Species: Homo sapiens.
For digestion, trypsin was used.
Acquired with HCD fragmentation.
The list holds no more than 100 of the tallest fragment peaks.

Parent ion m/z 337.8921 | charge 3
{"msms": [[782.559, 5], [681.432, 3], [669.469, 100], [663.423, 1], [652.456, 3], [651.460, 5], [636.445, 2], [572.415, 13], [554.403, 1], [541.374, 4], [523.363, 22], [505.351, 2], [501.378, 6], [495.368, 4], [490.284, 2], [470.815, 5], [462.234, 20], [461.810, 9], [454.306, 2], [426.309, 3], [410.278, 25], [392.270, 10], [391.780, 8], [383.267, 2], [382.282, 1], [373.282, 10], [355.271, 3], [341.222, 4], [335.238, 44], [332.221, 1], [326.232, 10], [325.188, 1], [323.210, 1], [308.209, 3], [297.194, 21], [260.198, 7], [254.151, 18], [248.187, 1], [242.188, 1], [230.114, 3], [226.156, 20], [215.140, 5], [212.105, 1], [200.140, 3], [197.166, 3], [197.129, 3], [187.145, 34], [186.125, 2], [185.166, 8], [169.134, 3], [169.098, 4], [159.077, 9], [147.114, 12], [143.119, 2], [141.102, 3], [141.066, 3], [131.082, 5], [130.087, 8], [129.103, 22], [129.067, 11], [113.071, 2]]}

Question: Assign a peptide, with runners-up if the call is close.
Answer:
1) AGTLPAKLLK [99%]

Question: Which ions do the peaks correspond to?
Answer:
m/z 129.067: b2
m/z 129.103: y1-H2O
m/z 130.087: y1-NH3
m/z 131.082: internal GT-CO
m/z 141.066: internal GT-H2O
m/z 141.102: internal PA-CO
m/z 147.114: y1
m/z 159.077: internal GT
m/z 169.098: internal PA
m/z 187.145: y3++
m/z 197.129: internal TL-H2O
m/z 200.140: internal AK
m/z 212.105: b3-H2O
m/z 215.140: internal TL
m/z 230.114: b3
m/z 242.188: y2-H2O
m/z 260.198: y2
m/z 297.194: internal PAK
m/z 325.188: b4-H2O
m/z 335.238: y6++
m/z 355.271: y3-H2O
m/z 373.282: y3
m/z 383.267: y7-NH3++
m/z 391.780: y7++
m/z 410.278: internal LPAK
m/z 426.309: internal AKLL
m/z 461.810: y9-H2O++
m/z 470.815: y9++
m/z 501.378: y4
m/z 523.363: internal PAKLL
m/z 572.415: y5
m/z 669.469: y6
m/z 782.559: y7

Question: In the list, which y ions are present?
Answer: y1, y2, y3, y4, y5, y6, y7 and y9.

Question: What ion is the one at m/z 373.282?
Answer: Ion y3 is the peak at m/z 373.282: the last 3 residues (LLK), charge 1+.

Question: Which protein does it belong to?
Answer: Prostaglandin reductase 3 (PTGR3, Q8N4Q0), residues 286 to 295.